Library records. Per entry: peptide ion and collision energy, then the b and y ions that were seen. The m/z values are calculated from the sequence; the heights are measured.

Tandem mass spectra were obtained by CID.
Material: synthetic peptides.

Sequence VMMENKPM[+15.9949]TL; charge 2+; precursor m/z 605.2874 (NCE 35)
231.116 28.7 b_2
233.150 9.8 y_2
360.191 2.6 y_6^2+
362.157 9.6 b_3
380.185 1.6 y_3
415.699 2.5 b_7^2+
424.713 3.4 y_7^2+
477.238 24.2 y_4
490.233 55.9 y_8^2+
491.199 14.9 b_4
539.740 21.4 b_9^2+
555.753 23.3 y_9^2+
605.242 0.2 b_5
605.333 0.2 y_5
719.376 36.3 y_6
733.337 14.4 b_6
830.390 8.8 b_7
848.418 38.4 y_7
977.425 15.2 b_8
979.459 100.0 y_8
1078.473 1.2 b_9
1110.499 1.6 y_9

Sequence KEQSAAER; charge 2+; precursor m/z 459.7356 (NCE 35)
175.119 14.2 y_1
258.145 11.0 b_2
308.158 1.3 b_6^2+
331.167 7.3 y_6^2+
375.199 14.2 y_3
386.203 8.5 b_3
446.236 23.0 y_4
533.268 15.7 y_5
615.310 9.5 b_6
661.326 50.3 y_6
744.352 7.9 b_7
790.369 100.0 y_7

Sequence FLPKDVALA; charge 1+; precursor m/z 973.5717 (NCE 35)
358.213 17.2 b_3
373.245 0.3 y_4
486.307 4.0 b_4
488.271 1.0 y_5
601.334 4.9 b_5
616.366 1.5 y_6
700.403 15.0 b_6
713.419 47.6 y_7
771.440 16.5 b_7
826.503 2.1 y_8
884.524 100.0 b_8

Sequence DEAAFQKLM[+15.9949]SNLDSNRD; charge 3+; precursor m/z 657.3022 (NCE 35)
202.598 0.1 y_3^2+
245.077 19.5 b_2
246.114 2.2 y_4^2+
290.146 1.8 y_2
316.114 20.8 b_3
360.170 1.2 y_6^2+
387.151 17.3 b_4
404.189 4.4 y_3
417.191 1.3 y_7^2+
452.232 2.7 b_8^2+
460.707 5.4 y_8^2+
491.221 14.0 y_4
525.750 9.4 b_9^2+
534.219 15.3 b_5
534.225 15.3 y_9^2+
569.266 5.3 b_10^2+
590.767 10.8 y_10^2+
606.248 46.2 y_5
626.287 9.9 b_11^2+
662.278 2.1 b_6
682.829 41.7 b_12^2+
718.844 43.8 y_12^2+
719.332 43.8 y_6
740.343 12.4 b_13^2+
783.859 18.8 b_14^2+
790.373 2.7 b_7
792.378 100.0 y_13^2+
827.896 58.4 y_14^2+
833.375 4.7 y_7
840.880 1.7 b_15^2+
863.415 77.4 y_15^2+
903.457 6.3 b_8
918.931 2.6 b_16^2+
920.407 13.3 y_8
1050.492 4.4 b_9
1067.442 2.7 y_9
1137.525 1.3 b_10
1180.526 0.8 y_10
1251.567 0.3 b_11
1308.621 0.1 y_11
1364.651 0.1 b_12

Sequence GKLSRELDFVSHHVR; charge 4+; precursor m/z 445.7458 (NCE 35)
150.108 0.1 b_3^2+
175.119 2.0 y_1
181.452 0.1 b_5^3+
183.440 0.2 y_4^3+
186.124 3.8 b_2
206.127 3.8 y_3^2+
212.451 0.1 y_5^3+
224.466 0.1 b_6^3+
245.473 0.2 y_6^3+
262.161 0.2 b_7^3+
271.674 0.6 b_5^2+
274.187 2.7 y_2
274.656 3.5 y_4^2+
294.496 0.1 y_7^3+
299.208 1.4 b_3
300.503 0.7 b_8^3+
318.172 4.7 y_5^2+
336.195 0.4 b_6^2+
349.526 0.1 b_9^3+
367.706 1.8 y_6^2+
370.533 0.5 y_9^3+
386.240 0.4 b_4
392.737 1.9 b_7^2+
411.246 8.2 y_3
411.559 8.2 b_11^3+
413.547 1.2 y_10^3+
450.251 0.9 b_8^2+
457.246 0.9 b_12^3+
465.581 0.9 y_11^3+
494.592 19.3 y_12^3+
498.754 1.8 y_8^2+
502.932 1.7 b_13^3+
523.785 2.8 b_9^2+
532.286 100.0 y_13^3+
535.955 2.2 b_14^3+
542.341 0.6 b_5
548.305 2.7 y_4
555.296 1.1 y_9^2+
573.319 2.4 b_10^2+
574.985 0.8 y_14^3+
616.835 3.3 b_11^2+
619.817 1.0 y_10^2+
635.337 6.1 y_5
671.383 1.5 b_6
685.365 2.7 b_12^2+
734.406 0.5 y_6
741.384 0.2 y_12^2+
753.894 0.1 b_13^2+
784.468 0.2 b_7
797.926 0.1 y_13^2+
803.428 0.1 b_14^2+
881.474 0.1 y_7
899.495 0.2 b_8
996.501 0.1 y_8
1046.563 0.1 b_9
1145.631 0.1 b_10
1232.663 0.1 b_11

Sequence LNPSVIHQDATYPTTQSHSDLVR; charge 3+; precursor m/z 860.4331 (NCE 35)
251.653 0.2 y_4^2+
274.187 0.8 y_2
325.187 1.6 b_3
381.219 1.1 b_7^2+
387.271 8.7 y_3
407.214 1.5 y_7^2+
412.219 0.3 b_4
445.248 0.1 b_8^2+
502.298 2.4 y_4
511.287 3.5 b_5
521.767 4.3 y_9^2+
538.280 1.4 b_10^2+
572.291 1.5 y_10^2+
588.804 0.7 b_11^2+
589.330 12.0 y_5
620.818 35.2 y_11^2+
624.372 3.7 b_6
670.336 2.7 b_12^2+
702.349 15.6 y_12^2+
718.862 0.9 b_13^2+
726.389 10.9 y_6
752.873 4.3 y_13^2+
761.430 6.2 b_7
769.386 1.3 b_14^2+
788.392 15.5 y_14^2+
813.421 21.1 y_7
845.905 14.6 y_15^2+
889.489 5.9 b_8
909.935 10.9 y_16^2+
927.455 0.5 b_17^2+
941.480 9.5 y_8
978.464 59.9 y_17^2+
995.984 1.8 b_18^2+
1004.516 7.1 b_9
1035.006 51.3 y_18^2+
1039.500 4.7 b_19^2+
1042.528 7.6 y_9
1075.553 3.9 b_10
1084.540 10.2 y_19^2+
1097.014 16.5 b_20^2+
1128.056 5.3 y_20^2+
1143.575 4.8 y_10
1153.556 3.4 b_21^2+
1176.583 100.0 y_21^2+
1176.601 100.0 b_11
1203.090 10.3 b_22^2+
1233.604 0.9 y_22^2+
1240.628 37.6 y_11
1339.664 19.5 b_12
1403.691 4.1 y_12
1436.717 0.1 b_13
1504.739 0.9 y_13
1537.765 1.1 b_14
1575.776 1.2 y_14
1638.812 0.1 b_15
1690.803 1.0 y_15
1766.871 0.4 b_16
1853.903 0.4 b_17

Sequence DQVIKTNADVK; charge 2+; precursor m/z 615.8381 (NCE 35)
244.093 37.1 b_2
246.181 50.0 y_2
324.172 0.2 y_6^2+
343.161 32.1 b_3
343.198 32.1 b_6^2+
361.208 2.2 y_3
388.219 1.9 y_7^2+
400.219 0.4 b_7^2+
432.245 1.8 y_4
444.761 1.7 y_8^2+
456.245 8.5 b_4
493.251 2.2 b_9^2+
494.295 18.6 y_9^2+
542.785 0.5 b_10^2+
546.288 6.1 y_5
558.325 50.9 y_10^2+
584.340 2.1 b_5
647.336 33.7 y_6
685.388 4.0 b_6
775.431 46.2 y_7
799.431 1.6 b_7
870.468 10.1 b_8
888.515 47.9 y_8
985.495 100.0 b_9
987.583 19.3 y_9
1084.563 9.8 b_10